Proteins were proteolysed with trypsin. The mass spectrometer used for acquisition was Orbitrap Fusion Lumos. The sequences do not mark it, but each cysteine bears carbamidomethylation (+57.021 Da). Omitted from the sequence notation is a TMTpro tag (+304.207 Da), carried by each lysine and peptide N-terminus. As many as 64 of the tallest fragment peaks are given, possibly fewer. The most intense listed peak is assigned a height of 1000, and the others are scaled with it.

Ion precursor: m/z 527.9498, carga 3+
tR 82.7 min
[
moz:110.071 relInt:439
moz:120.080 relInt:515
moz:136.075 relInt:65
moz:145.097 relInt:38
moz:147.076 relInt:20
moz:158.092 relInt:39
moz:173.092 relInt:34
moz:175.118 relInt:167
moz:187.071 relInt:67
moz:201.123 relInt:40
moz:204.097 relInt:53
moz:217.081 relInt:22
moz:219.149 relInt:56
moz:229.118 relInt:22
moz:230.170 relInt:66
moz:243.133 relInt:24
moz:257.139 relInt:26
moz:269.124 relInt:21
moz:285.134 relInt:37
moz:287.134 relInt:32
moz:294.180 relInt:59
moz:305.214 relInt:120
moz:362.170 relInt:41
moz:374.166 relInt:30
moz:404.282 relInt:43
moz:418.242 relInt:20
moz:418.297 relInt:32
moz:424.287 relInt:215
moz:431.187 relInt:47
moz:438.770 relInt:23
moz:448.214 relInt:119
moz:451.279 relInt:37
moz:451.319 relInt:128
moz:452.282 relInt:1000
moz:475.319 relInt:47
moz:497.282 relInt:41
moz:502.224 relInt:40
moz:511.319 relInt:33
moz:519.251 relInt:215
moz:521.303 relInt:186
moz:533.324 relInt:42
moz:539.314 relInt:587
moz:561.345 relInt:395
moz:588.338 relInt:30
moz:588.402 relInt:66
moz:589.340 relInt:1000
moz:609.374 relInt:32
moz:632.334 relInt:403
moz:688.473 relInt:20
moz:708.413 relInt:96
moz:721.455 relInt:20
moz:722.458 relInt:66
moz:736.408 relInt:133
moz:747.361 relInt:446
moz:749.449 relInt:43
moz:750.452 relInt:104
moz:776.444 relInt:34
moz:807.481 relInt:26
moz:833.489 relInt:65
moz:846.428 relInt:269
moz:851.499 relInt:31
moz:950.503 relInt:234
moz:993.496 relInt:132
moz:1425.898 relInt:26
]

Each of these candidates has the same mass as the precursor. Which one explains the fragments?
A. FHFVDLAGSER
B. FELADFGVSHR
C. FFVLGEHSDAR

Option: A; peptide: FHFVDLAGSER. A count of matched b and y ions gives 12 for A, 2 for B and 3 for C.

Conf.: 0.99
Peak assignments: 175.118 [y1+], 448.214 [y4+], 519.251 [y5+], 632.334 [y6+], 747.361 [y7+], 846.428 [y8+], 993.496 [y9+], 452.282 [b1+], 589.340 [b2+], 736.408 [b3+], 418.242 [b4++], 950.503 [b5+], 158.092 [y1-NH3+], 287.134 [y2-NH3+], 374.166 [y3-NH3+], 431.187 [y4-NH3+], 502.224 [y5-NH3+], 424.287 [a1+], 561.345 [a2+], 708.413 [a3+], 201.123 [internal DL-CO], 217.081 [internal SE], 229.118 [internal DL], 257.139 [internal HF-CO], 285.134 [internal HF], 362.170 [internal FVD], 110.071 [imm H], 120.080 [imm F], 305.214 [tag ion]